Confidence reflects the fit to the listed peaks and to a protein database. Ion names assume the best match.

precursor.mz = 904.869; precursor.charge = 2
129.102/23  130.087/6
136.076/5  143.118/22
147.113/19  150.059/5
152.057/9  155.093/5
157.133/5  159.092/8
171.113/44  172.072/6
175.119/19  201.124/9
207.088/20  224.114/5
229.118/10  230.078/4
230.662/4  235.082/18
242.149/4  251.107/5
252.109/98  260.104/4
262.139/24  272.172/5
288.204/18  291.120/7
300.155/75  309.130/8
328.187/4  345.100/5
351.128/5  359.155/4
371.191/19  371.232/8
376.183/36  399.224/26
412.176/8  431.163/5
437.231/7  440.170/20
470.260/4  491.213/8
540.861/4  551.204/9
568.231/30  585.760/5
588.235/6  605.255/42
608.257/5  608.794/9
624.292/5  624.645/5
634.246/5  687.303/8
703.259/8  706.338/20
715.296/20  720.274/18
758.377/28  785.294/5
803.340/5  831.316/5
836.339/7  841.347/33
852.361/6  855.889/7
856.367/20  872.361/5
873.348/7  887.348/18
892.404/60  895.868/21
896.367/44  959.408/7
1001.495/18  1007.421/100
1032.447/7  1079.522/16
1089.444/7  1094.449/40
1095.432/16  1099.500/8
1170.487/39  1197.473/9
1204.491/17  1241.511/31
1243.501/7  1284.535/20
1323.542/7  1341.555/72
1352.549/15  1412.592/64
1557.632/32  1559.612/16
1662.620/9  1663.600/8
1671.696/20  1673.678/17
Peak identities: 147.113 y1 +K, 262.139 y2 +D, 376.183 y3 +N, 491.213 y4 +D, 605.255 y5 +N, 720.274 y6 +D, 1007.421 y8 +TW, 1094.449 y9 +S, 1241.511 y10 +F, 1557.632 y13 +GMQ, 1671.696 y14 +N, 836.339 y14 2+, 252.109 b2 +HN, 309.130 b3 +G, 440.170 b4 +M, 568.231 b5 +Q, 715.296 b6 +F, 1089.444 b9 +STW, 1204.491 b10 +D, 1662.620 b14, 129.102 y1-H2O, 130.087 y1-NH3, 359.155 y3-NH3, 588.235 y5-NH3, 703.259 y6-NH3, 1352.549 y11-NH3, 235.082 b2-NH3, 291.120 b3-H2O, 551.204 b5-NH3, 785.294 b7-NH3, 224.114 a2, 412.176 a4, 687.303 a6, 895.868 prec-H2O 2+, 896.367 prec-NH3 2+, 172.072 internal NG, 230.078 internal DN, 260.104 internal MQ, 159.092 immonium W
Peptide matches: {"HNGMQFSTWDNDNDK": "99%"}
PTMs: none
Chemical formula: C75H105N23O28S
Explained intensity: 46%
Backbone bonds with an ion: 13 of 14
Species: Homo sapiens
Observed mass: 1807.723 Da
Order not shown by the fragments: T8-W9

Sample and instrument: The sample originates from Homo sapiens. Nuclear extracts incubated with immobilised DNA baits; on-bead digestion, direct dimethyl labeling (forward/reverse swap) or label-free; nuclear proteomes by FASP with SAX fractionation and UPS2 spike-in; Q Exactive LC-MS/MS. Sample details: material: peripheral blood mononuclear cell nuclear extract; treatment: none (nuclear proteome); extract: nuclear extract, FASP digest; method: label-free, SAX fractionation; fraction: SAX pH 3. Which fragmentation method? HCD.